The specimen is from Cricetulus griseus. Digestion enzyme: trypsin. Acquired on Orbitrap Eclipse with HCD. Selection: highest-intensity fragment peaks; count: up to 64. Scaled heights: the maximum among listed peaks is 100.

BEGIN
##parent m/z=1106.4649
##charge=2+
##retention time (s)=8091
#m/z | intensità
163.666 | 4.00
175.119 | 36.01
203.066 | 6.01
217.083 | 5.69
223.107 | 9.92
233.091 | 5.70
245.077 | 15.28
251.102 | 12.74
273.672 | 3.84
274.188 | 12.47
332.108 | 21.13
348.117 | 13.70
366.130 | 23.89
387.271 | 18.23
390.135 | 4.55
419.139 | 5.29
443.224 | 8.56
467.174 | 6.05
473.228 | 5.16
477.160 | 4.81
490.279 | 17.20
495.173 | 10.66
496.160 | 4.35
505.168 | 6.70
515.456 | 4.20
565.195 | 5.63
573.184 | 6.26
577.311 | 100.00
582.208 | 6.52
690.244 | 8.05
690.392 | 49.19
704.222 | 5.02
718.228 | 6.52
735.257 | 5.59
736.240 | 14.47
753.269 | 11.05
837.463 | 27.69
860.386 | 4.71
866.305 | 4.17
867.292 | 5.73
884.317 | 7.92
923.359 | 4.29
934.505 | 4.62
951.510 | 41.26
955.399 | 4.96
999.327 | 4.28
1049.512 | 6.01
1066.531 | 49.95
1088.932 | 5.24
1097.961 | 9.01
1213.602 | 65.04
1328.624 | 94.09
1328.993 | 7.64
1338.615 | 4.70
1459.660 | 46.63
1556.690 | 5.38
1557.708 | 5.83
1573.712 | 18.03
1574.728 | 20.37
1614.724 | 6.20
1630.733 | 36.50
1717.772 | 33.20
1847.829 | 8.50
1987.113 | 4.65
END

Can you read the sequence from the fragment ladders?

Precursor m/z 1106.4649 at 2+ works out to 2210.915 Da neutral mass.

y series, read from the C-terminus, starting from water plus a proton (19.018):
y1 175.119: +156.101 = R
y2 274.188: +99.069 = V
y3 387.271: +113.083 = L/I
y4 490.279: +103.008 = C
y5 577.311: +87.032 = S
y6 690.392: +113.081 = L/I
y7 837.463: +147.071 = F
y8 951.510: +114.047 = N
y9 1066.531: +115.021 = D
y10 1213.602: +147.071 = F
y11 1328.624: +115.022 = D
y12 1459.660: +131.036 = M
y13 1573.712: +114.052 = N
y14 1630.733: +57.021 = G
y15 1717.772: +87.039 = S
From the last y ion to the intact peptide (MH+): 494.15 = an unread stretch

Start at 1.007 (a proton) and follow the b series from the N-terminus:
b2 251.102: +250.095 = a gap, perhaps S + Y
b3 366.130: +115.028 = D
b4 495.173: +129.043 = E
b5 582.208: +87.035 = S
b7 753.269: +171.061 = a gap, perhaps G + N
b8 884.317: +131.048 = M
b9 999.327: +115.010 = D

That gives [250.095]DESGNMDFDNFLSCLVR; these steps do not settle the rest. L is written for L/I.

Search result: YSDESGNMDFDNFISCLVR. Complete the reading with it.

250.095 Da is YS, whose residues add up to 250.095.
Its calculated mass is 2210.925 Da, and the precursor gives 2210.915.

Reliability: near certain
Assigned peaks: y(5) 577.311 | y(11) 1328.624 | y(10) 1213.602 | y(9) 1066.531 | y(6) 690.392 | y(12) 1459.660 | y(8) 951.510 | y(14) 1630.733 | y(1) 175.119 | y(15) 1717.772 | y(7) 837.463 | b(3) 366.130 | internal SDE 332.108 | y(13)+i 1574.728 | y(3) 387.271 | y(13) 1573.712 | y(4) 490.279 | internal DE 245.077 | b(7)-NH3 736.240 | b(3)-H2O 348.117 | b(2) 251.102 | y(2) 274.188 | b(7) 753.269 | b(4) 495.173 | a(2) 223.107 | precursor-NH3(2+) 1097.961 | b(8) 884.317 | b(5) 582.208 | a(4) 467.174 | internal SD 203.066 | y(9)-NH3 1049.512 | b(8)-NH3 867.292 | b(2)-H2O 233.091 | internal ES 217.083 | b(7)-H2O 735.257 | y(13)-NH3 1556.690 | internal SDES 419.139 | b(4)-H2O 477.160 | b(9) 999.327 | b(8)-H2O 866.305